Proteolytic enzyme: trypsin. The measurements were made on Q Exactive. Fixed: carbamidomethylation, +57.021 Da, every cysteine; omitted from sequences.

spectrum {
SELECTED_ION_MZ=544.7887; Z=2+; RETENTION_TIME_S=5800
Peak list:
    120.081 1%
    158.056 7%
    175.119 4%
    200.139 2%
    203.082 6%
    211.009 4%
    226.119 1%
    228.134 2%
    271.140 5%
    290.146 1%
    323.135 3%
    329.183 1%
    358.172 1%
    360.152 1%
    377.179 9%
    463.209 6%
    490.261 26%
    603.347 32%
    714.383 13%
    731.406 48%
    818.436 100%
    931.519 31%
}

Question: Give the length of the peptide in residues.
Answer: It has 9 residues.

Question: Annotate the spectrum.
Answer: 175.119 = y(1) +R, 290.146 = y(2) +D, 377.179 = y(3) +S, 490.261 = y(4) +L, 603.347 = y(5) +I, 731.406 = y(6) +Q, 818.436 = y(7) +S, 931.519 = y(8) +L, 158.056 = b(1) +[Carbamyl]-N, 271.140 = b(2) +L, 358.172 = b(3) +S, 360.152 = y(3)-NH3, 714.383 = y(6)-NH3, 329.183 = internal-LSQ

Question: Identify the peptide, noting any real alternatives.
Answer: {"[Carbamyl]-NLSQILSDR": "very likely, 90%"}

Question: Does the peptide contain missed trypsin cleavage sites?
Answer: Count: 0.

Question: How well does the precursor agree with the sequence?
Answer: The deviation from the calculated m/z of 544.7884 is +0.6 ppm.

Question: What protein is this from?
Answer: Stomatin (STOM, P27105), residues 159 to 167.